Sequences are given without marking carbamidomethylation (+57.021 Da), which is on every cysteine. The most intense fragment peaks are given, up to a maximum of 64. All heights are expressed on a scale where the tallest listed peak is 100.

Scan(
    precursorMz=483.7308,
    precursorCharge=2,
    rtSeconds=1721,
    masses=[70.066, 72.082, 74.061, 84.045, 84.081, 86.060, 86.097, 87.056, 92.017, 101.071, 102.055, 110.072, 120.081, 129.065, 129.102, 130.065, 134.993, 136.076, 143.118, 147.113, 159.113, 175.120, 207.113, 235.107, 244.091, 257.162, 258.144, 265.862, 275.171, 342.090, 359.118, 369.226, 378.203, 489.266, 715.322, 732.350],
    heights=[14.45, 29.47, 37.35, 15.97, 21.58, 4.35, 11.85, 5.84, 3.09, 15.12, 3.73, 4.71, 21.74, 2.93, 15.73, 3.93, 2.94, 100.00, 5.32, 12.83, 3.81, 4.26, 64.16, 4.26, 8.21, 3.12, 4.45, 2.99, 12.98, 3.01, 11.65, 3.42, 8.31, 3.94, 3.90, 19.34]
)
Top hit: AYNEDVQK
Estimated confidence: 0.95
Modifications: none
Formula: C41H63N11O16
Calculated mass: 965.4454 Da
Intensity explained: 72%
Bonds covered: 4 of 7
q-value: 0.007
Protein match: Sodium/potassium-transporting ATPase subunit beta (atp1b1a, Q6NYH5)
Position in protein: 110-117
Protein's organism: Danio rerio
Measured neutral mass: 965.447 Da
Order not shown by the fragments: A1-Y2, N3-E4, D5-V6
Interpreted peaks: 72.082 V immonium, 84.045 E-H2O immonium, 84.081 K-NH3 immonium, 87.056 N immonium, 101.071 Q immonium, 102.055 E immonium, 129.102 y1-H2O, 136.076 Y immonium, 147.113 y1, 207.113 a2, 235.107 b2, 244.091 internal NE, 257.162 y2-H2O, 258.144 y2-NH3, 275.171 y2, 359.118 internal NED, 489.266 y4, 715.322 y6-NH3, 732.350 y6

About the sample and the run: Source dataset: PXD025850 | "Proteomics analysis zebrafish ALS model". The sample was obtained from Danio rerio. Proteomics of 6 day old zebrafish larvae comparing a stable C9orf72 knockdown line (C9-miR, synthetic miRNA) with wild-type siblings. The study asks how reduced C9orf72 function alters the larval proteome in an ALS/FTD model. Recorded for this sample: material: whole larvae; time: 6 days post fertilization. Digestion enzyme: trypsin. Acquisition was done on Q Exactive.